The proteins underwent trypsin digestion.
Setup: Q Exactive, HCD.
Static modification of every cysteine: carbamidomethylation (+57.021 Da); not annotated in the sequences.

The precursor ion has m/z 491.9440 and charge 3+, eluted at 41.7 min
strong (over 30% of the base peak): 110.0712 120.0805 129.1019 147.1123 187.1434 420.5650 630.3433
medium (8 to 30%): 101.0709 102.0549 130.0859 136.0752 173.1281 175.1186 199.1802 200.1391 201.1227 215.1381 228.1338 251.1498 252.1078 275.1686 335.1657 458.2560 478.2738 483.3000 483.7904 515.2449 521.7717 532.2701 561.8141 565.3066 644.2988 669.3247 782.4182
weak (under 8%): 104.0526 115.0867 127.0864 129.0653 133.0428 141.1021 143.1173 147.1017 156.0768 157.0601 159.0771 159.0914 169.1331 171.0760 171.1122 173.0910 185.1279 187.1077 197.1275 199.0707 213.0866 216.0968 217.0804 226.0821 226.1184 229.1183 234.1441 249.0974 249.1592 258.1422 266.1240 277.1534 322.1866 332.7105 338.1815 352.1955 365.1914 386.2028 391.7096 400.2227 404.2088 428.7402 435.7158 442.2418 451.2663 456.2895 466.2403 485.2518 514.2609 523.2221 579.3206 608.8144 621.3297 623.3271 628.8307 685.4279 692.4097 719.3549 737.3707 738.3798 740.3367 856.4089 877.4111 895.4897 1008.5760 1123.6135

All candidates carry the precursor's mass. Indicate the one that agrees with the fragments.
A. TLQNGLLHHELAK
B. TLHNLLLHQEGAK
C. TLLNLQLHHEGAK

Candidate B.

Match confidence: very high, 99%
Peak labels: [(101.0709, "imm. Q"), (102.0549, "imm. E"), (110.0712, "imm. H"), (129.0653, "int GA"), (129.1019, "y(1)-18"), (130.0859, "y(1)-17"), (147.1123, "y(1)"), (187.1434, "a(2)"), (197.1275, "b(2)-18"), (200.1391, "y(2)-18"), (201.1227, "y(2)-17"), (215.1381, "b(2)"), (228.1338, "int NL"), (251.1498, "int LH"), (252.1078, "int HN"), (258.1422, "y(3)-17"), (266.1240, "int HQ"), (275.1686, "y(3)"), (335.1657, "y(6)^2"), (352.1955, "b(3)"), (365.1914, "int LHN"), (386.2028, "y(4)-18"), (391.7096, "y(7)^2"), (404.2088, "y(4)"), (420.5650, "y(11)^3"), (458.2560, "y(12)^3"), (466.2403, "b(4)"), (478.2738, "int LHNL"), (514.2609, "y(5)-18"), (515.2449, "y(5)-17"), (532.2701, "y(5)"), (561.8141, "y(10)^2"), (579.3206, "b(5)"), (621.3297, "y(11)-18^2"), (628.8307, "b(11)^2"), (630.3433, "y(11)^2"), (669.3247, "y(6)"), (692.4097, "b(6)"), (782.4182, "y(7)"), (895.4897, "y(8)"), (1008.5760, "y(9)")]